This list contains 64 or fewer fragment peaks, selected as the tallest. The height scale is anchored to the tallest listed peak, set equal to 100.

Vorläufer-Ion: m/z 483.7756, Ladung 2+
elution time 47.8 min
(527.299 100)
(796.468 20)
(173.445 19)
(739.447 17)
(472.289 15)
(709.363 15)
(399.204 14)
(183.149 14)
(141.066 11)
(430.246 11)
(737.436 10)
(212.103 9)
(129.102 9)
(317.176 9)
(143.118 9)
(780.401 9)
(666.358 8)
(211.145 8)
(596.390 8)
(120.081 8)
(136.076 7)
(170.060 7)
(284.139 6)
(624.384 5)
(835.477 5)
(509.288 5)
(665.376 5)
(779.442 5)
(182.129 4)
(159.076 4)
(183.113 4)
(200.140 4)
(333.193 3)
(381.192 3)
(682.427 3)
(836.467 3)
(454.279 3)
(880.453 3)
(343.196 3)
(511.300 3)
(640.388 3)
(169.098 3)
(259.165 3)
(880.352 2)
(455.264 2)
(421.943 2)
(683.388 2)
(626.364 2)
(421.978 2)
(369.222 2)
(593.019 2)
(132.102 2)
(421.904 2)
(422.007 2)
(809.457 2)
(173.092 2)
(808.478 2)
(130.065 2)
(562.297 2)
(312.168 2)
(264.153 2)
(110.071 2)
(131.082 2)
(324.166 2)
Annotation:
* 333.193 = y2 +WK
* 430.246 = y3 +P
* 527.299 = y4 +P
* 264.153 = y4²⁺
* 640.388 = y5 +L
* 737.436 = y6 +P
* 369.222 = y6²⁺
* 808.478 = y7 +A
* 455.264 = y8²⁺ +T
* 159.076 = b2 +GT
* 129.102 = y1-H2O
* 509.288 = y4-H2O
* 141.066 = b2-H2O
* 212.103 = b3-H2O
* 131.082 = a2
* 381.192 = int. PPW
Candidate peptides:
- GTAPLPPWK	99%
Elemental formula: C47H71N11O11; Mass error: +3.3 ppm; Explained intensity: 39%; Protein match: Zyxin (ZYX, Q15942)

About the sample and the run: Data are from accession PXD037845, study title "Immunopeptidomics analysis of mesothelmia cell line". The material is from Homo sapiens. The samples were not digested with a protease. For these measurements the instrument was Orbitrap Fusion.